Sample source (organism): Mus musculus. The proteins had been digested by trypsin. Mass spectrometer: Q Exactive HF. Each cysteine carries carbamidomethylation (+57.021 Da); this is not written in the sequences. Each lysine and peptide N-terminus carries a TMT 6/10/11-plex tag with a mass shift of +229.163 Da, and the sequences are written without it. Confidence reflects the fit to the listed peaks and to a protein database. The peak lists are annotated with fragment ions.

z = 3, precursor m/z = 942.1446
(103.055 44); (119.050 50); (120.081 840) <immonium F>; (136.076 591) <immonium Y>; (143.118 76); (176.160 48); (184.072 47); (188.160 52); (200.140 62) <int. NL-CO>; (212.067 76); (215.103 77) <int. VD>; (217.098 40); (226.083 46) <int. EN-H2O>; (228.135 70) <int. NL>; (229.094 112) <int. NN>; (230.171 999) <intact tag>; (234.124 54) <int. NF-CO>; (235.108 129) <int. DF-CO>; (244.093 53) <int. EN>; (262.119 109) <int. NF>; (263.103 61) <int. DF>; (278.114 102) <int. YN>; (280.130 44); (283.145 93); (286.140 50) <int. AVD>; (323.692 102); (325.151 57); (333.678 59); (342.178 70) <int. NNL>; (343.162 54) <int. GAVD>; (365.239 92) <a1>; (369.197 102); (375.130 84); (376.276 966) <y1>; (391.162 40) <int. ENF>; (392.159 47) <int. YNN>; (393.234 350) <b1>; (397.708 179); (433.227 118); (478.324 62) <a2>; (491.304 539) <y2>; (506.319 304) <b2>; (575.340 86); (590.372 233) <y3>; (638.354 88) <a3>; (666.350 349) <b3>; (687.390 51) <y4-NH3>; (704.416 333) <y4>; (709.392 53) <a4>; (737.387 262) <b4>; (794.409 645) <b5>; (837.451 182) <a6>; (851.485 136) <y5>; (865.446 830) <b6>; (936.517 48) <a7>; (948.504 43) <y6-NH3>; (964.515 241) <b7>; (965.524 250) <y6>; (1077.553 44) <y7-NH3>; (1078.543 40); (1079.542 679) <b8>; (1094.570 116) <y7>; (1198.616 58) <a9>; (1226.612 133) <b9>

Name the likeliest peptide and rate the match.
YLCAGAVDFYNNLENFNVDK
Confidence: almost certain
Not ruled out: -

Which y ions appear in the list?
y1, y2, y3, y4, y5, y6 and y7.